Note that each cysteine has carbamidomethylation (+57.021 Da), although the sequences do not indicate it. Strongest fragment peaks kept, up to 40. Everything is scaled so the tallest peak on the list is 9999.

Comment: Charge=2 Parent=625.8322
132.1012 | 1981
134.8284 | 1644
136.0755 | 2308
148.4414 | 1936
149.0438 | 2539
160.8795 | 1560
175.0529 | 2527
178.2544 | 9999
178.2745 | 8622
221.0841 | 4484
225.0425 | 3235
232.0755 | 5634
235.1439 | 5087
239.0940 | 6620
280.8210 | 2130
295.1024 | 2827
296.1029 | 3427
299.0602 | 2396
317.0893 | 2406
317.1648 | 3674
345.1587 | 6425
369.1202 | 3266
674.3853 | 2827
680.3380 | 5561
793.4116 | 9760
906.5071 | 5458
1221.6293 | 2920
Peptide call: (+43.01)-MGLILSPASYR (0.90)
Error: +0.8 ppm; Cleavages seen: 5 of 10; From protein: Cytochrome P450 2J5 (Cyp2j5, O54749); Protein's organism: Mus musculus; Measured neutral mass: 1249.650 Da
Labelled peaks: immonium Y at 136.0755, b1 at 175.0529, b2 at 232.0755, a3 at 317.1648, b3 at 345.1587, y6 at 680.3380, y7 at 793.4116, y8 at 906.5071

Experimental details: The material is from Mus musculus. Sample details: material: kidney; time: adult; extract: 80S ribosome (monosome) proteins. The enzyme used for digestion was trypsin. Spectra from Orbitrap Fusion Lumos, fragmentation method HCD.